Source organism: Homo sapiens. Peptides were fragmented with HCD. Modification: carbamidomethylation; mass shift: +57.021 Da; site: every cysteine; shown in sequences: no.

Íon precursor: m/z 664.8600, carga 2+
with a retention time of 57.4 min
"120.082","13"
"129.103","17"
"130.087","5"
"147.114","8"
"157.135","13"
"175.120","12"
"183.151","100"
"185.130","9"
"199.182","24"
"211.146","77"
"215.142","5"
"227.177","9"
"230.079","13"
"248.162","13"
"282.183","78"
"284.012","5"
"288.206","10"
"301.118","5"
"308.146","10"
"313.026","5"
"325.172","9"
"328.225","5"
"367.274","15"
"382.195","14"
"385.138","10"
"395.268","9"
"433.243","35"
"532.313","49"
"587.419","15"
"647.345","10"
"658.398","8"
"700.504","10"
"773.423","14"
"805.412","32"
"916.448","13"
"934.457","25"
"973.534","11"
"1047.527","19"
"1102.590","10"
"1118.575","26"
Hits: {"PLALEGTDVGQTK": "near certain"}
Mods: none | Calculated mass: 1327.6983 Da | Share of listed intensity explained: 69% | Protein match: Protein unc-45 homolog A (UNC45A, Q9H3U1) | Taxon: Homo sapiens | Neutral mass: 1327.705 Da | Residues the ladder does not order: P1-L2, G6-T7, G10-Q11
Annotation: 129.103 [y(1)-H2O+], 130.087 [y(1)-NH3+], 147.114 [y(1)+], 157.135 [internal LA-CO], 183.151 [a(2)+], 185.130 [internal LA], 211.146 [b(2)+], 248.162 [y(2)+], 282.183 [b(3)+], 367.274 [a(4)+], 395.268 [b(4)+], 433.243 [y(4)+], 532.313 [y(5)+], 647.345 [y(6)+], 805.412 [y(8)+], 916.448 [y(9)-H2O+], 934.457 [y(9)+], 1118.575 [y(11)+]